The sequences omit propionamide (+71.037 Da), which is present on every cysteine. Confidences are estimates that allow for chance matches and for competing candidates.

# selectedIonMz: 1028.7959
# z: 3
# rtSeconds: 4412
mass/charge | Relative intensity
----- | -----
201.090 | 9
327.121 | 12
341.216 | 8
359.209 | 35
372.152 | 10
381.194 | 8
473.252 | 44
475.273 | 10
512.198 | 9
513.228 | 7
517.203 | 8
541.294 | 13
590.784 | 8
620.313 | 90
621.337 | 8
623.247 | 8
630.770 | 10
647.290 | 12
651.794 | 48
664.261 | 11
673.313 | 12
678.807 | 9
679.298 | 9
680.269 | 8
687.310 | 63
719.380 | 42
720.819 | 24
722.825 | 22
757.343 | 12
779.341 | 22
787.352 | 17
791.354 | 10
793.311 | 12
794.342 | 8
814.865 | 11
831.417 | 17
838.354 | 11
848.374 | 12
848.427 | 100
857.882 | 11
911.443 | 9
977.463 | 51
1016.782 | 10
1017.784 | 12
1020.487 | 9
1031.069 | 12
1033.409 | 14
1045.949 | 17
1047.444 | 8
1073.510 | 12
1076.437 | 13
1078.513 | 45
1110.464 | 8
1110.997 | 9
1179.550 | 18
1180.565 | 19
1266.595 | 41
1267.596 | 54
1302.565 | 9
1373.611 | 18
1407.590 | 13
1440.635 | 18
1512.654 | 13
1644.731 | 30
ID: NIIEATHMYDNAAEACSTTEEVFNSPR
Probability: 99%
Runners-up: none found
Chemical formula: C129H198N36O48S2
Calculated mass: 3083.3601 Da
Error: +1.9 ppm
Explained intensity: 68%
Bonds covered: 17 of 26
Protein's organism: Homo sapiens
Stretches of unproven order: N1-I3, E4-A5, T6-Y9, D10-N11, S25-R27
Annotated peaks:
| m/z | ion |
|---|---|
| 848.43 | y7 |
| 620.31 | y5 |
| 687.31 | b12(2+) |
| 1267.60 | y11 iso1 |
| 977.46 | y8 |
| 651.79 | b11(2+) |
| 1078.51 | y9 |
| 473.25 | y4 |
| 719.38 | y6 |
| 1266.60 | y11 |
| 359.21 | y3 |
| 1644.73 | b15 |
| 720.82 | y12(2+) |
| 722.83 | b13(2+) |
| 1440.64 | y12 |
| 1373.61 | b12 |
| 1179.55 | y10 |
| 787.35 | b14(2+) |
| 1045.95 | b19-NH3(2+) |
| 541.29 | b5 |
| 1073.51 | b9 |
| 372.15 | internal DNAA |
| 678.81 | b12-NH3(2+) |
| 1302.57 | b11 |
| 1110.46 | b20-NH3(2+) |
| 381.19 | b7-H2O(2+) |
| 341.22 | b3 |

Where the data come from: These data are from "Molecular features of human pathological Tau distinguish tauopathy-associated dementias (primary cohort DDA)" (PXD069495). The sample was obtained from Homo sapiens. Sample conditions: material: cerebral cortex; clinical group: chronic traumatic encephalopathy; extract: sarkosyl-insoluble fraction. The proteins had been digested by trypsin. Spectra from timsTOF Pro.